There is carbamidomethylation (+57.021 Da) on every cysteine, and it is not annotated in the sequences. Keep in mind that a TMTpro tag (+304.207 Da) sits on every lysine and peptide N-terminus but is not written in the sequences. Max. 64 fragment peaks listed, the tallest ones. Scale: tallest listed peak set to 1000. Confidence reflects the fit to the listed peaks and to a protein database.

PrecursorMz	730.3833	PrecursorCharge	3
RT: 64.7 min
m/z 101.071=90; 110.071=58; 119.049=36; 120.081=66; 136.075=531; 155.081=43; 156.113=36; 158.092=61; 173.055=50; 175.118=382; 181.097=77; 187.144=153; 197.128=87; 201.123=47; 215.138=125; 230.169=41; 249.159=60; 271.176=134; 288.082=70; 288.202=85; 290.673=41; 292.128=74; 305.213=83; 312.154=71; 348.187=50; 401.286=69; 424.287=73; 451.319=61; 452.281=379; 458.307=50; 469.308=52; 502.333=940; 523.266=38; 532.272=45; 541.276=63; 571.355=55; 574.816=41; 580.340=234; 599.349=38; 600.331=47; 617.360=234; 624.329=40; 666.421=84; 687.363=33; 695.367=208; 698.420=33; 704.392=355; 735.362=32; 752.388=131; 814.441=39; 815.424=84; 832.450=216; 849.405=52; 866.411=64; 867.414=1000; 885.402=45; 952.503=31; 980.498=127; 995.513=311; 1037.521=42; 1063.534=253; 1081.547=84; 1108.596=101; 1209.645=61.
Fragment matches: 101.071: imm Q; 120.081: imm F; 136.075: imm Y; 158.092: y1-NH3+; 173.055: internal-DG; 175.118: y1+; 187.144: internal-LT-CO; 197.128: internal-LT-H2O; 215.138: internal-LT; 271.176: y2-NH3+; 288.082: internal-DGD; 288.202: y2+; 292.128: internal-YQ; 305.213: whole tag; 401.286: y3+; 424.287: a1+; 452.281: b1+; 502.333: y4+; 580.340: b2+; 599.349: y5-H2O+; 600.331: y5-NH3+; 617.360: y5+; 687.363: y6-NH3+; 695.367: b3+; 704.392: y6+; 735.362: b4-NH3+; 752.388: b4+; 814.441: y7-H2O+; 815.424: y7-NH3+; 832.450: y7+; 849.405: b5-H2O+; 867.414: b5+; 952.503: a6+; 980.498: b6+; 995.513: y8+; 1063.534: b7-H2O+; 1081.547: b7+; 1108.596: y9+; 1209.645: y10+
Shortlist:
1. FQDGDLTLYQSN(deam)TILR: 99%
Theoretical neutral mass: 2188.1337 Da; Error: -2.5 ppm; Bonds covered: 15 of 15; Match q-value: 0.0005; Organism: Homo sapiens; Observed mass: 2188.128 Da

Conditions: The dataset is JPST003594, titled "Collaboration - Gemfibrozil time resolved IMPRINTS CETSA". Taxon: Homo sapiens. Recorded for this sample: strain: PC3; fraction: 8. Proteins were subjected to digestion with trypsin. Fragment spectra were generated by HCD and measured on Q Exactive.